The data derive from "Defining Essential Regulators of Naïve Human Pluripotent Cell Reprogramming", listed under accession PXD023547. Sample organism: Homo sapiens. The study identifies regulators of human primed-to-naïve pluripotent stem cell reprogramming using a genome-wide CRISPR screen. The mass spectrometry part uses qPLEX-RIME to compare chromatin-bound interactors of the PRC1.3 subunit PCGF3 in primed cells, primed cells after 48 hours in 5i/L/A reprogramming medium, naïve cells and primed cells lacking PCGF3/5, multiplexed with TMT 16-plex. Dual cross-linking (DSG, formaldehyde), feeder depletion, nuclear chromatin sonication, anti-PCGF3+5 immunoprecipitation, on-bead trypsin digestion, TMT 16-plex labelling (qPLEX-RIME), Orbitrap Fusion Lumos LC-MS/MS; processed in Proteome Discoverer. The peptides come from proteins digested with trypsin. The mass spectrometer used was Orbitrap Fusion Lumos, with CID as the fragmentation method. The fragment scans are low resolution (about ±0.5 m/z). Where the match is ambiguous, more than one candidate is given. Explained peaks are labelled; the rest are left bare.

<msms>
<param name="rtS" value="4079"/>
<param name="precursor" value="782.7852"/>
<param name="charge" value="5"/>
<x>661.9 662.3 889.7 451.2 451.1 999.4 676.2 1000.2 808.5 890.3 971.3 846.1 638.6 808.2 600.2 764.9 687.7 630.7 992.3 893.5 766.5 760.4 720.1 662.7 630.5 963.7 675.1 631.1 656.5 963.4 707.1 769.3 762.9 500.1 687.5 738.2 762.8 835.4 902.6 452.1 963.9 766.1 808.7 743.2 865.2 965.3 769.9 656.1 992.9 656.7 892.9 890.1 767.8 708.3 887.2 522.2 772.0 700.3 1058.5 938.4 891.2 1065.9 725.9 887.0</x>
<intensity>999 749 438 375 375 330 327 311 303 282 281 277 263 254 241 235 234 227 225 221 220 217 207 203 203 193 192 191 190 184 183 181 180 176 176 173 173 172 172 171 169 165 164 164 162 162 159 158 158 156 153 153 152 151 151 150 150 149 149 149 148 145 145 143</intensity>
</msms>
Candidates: no peptide assigned